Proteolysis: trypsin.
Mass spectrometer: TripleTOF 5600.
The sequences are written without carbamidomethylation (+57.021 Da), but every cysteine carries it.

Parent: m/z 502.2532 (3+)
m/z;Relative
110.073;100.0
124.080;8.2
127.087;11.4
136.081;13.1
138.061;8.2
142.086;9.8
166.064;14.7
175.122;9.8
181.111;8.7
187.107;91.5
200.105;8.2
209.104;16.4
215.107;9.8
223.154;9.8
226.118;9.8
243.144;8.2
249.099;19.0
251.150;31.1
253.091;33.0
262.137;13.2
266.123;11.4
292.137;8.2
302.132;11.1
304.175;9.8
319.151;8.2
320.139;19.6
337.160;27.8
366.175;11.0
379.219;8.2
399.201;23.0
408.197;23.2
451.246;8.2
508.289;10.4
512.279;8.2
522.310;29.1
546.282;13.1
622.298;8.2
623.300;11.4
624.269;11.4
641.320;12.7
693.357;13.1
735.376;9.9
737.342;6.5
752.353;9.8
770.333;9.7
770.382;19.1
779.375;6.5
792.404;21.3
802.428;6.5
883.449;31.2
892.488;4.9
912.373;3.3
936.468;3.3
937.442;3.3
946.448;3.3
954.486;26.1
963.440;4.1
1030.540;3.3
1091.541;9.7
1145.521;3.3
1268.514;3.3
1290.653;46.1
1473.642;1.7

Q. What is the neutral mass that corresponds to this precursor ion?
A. Evaluating 3 × (m/z − 1.00728) gives 1503.738 Da.

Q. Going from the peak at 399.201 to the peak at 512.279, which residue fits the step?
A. The match is leucine or isoleucine (L/I): gap 113.078, residue mass 113.084.

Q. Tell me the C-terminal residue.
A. Lysine, written K.

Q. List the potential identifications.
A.
1. DVAQHAIEELHDK [99%]

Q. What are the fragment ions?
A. 262.137 y2 | 399.201 y3 | 200.105 y3++ | 512.279 y4 | 641.320 y5 | 770.382 y6 | 883.449 y7 | 954.486 y8 | 1091.541 y9 | 546.282 y9++ | 1290.653 y11 | 622.298 b6 | 735.376 b7 | 752.353 y6-H2O | 936.468 y8-H2O | 187.107 a2 | 209.104 int HA | 223.154 int LH-CO | 251.150 int LH | 253.091 int HD | 266.123 int QH | 337.160 int AQH | 366.175 int LHD | 408.197 int AQHA | 110.073 immonium H